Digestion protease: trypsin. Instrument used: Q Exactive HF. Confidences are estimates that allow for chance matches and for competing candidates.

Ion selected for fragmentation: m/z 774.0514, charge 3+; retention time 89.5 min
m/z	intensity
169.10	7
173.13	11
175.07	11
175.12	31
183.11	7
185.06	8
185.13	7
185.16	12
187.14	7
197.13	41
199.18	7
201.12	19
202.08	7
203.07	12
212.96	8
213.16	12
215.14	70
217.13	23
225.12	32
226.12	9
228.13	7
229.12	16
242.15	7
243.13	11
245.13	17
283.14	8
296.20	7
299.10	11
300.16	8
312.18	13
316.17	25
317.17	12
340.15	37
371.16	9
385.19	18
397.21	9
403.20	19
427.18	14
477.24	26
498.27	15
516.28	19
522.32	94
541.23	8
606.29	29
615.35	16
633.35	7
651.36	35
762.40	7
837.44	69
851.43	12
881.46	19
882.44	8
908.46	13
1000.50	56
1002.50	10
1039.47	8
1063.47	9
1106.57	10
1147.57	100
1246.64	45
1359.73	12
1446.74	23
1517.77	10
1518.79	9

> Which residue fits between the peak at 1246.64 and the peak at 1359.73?
The observed gap, 113.09, agrees with the residue mass of leucine or isoleucine (L/I), 113.08.

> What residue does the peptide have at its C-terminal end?
Residue: arginine (R).

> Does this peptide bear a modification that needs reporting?
No modifications to list.

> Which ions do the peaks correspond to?
1147.57 y8
522.32 y4
215.14 a2
837.44 y6
1000.50 y7
1246.64 y9
340.15 b3-H2O
651.36 y5
225.12 b2-H2O
175.12 y1
477.24 internal EPLH
316.17 internal PFA
217.13 internal PF-CO
1446.74 y11
201.12 internal SL
516.28 internal PFASL
403.20 internal PFAS
881.46 y14++
245.13 internal PF
615.35 internal PFASLV
229.12 internal LD
427.18 b4-H2O
312.18 y2
203.07 internal DS
1359.73 y10
317.17 y5-H2O++
213.16 internal LV
185.16 internal LV-CO
243.13 b2
173.13 internal SL-CO
175.07 internal DS-CO
541.23 b5-H2O
185.06 internal DS-H2O
202.08 internal SN
183.11 internal SL-H2O
633.35 y5-H2O

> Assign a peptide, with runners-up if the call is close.
ELDSNPFASLVFYWEPLHR
Conf.: 99%
Lower-ranked matches: none close